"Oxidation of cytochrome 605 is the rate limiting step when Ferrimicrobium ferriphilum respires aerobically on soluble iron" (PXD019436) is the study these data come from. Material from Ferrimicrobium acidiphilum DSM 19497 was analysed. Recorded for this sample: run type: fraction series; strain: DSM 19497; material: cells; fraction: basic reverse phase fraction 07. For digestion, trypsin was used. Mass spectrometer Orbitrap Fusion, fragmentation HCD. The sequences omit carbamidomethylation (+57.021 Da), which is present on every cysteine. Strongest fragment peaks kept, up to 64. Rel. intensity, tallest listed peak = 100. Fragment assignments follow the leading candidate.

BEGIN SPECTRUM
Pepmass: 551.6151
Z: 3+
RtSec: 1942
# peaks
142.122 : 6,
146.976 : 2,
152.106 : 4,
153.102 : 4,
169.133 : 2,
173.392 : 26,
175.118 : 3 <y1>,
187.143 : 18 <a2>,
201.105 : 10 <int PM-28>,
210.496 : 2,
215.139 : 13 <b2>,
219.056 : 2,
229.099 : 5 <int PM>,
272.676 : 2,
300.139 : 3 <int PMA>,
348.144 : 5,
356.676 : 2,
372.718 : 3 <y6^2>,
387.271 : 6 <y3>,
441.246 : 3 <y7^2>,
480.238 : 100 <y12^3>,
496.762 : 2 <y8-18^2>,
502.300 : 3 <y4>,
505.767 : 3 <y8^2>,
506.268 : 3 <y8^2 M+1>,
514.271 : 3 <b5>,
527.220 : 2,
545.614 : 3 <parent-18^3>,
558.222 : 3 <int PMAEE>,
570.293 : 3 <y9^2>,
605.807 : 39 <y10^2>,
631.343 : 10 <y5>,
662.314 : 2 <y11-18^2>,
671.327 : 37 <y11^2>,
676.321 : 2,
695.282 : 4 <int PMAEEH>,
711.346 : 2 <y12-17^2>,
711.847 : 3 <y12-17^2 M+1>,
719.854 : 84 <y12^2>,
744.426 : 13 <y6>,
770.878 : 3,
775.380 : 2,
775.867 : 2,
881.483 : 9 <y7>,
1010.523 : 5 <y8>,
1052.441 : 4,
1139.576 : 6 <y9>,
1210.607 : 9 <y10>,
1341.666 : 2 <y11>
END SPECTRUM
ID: LTPMAEEHLEDVLR
Match probability: 0.99
Competing matches: nothing close
Theoretical neutral mass: 1651.8240 Da
Intensity explained: 85%
Backbone bonds with an ion: 11 of 13
Protein: Mycothiol acetyltransferase (mshD1, A0A0D8FWW3)
Position in protein: 5-18
Species: Ferrimicrobium acidiphilum